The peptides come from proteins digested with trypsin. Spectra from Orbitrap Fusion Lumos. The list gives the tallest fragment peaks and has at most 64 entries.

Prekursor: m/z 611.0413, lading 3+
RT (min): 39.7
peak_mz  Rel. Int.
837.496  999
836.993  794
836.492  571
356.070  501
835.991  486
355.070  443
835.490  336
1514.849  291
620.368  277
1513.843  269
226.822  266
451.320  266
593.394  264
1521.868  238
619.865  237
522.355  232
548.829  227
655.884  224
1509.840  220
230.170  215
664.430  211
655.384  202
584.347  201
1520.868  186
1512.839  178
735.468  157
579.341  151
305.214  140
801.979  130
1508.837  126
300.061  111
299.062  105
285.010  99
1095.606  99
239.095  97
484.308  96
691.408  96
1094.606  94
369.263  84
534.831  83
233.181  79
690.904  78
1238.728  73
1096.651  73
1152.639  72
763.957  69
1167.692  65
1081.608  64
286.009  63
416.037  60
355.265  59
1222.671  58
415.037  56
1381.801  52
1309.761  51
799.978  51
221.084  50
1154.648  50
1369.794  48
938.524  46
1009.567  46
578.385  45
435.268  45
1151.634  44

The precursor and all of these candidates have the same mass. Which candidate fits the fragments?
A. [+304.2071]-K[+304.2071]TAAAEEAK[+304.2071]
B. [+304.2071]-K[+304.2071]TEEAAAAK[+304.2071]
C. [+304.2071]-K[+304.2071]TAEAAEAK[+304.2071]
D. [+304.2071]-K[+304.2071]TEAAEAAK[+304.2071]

Answer: B
Matches (b and y ions) = 7 for A, 17 for B, 7 for C and 11 for D.

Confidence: confident, 99%
What each peak is:
ion	m/z
y1	451.320
y2	522.355
y3	593.394
y4	664.430
y5	735.468
y8	1094.606
b1++	369.263
b3++	484.308
b4	1096.651
b4++	548.829
b5	1167.692
b5++	584.347
b6	1238.728
b6++	619.865
b7	1309.761
b7++	655.384
b8++	690.904
whole tag	305.214
b6++ iso1	620.368
b7++ iso1	655.884
b8++ iso1	691.408
y8 iso1	1095.606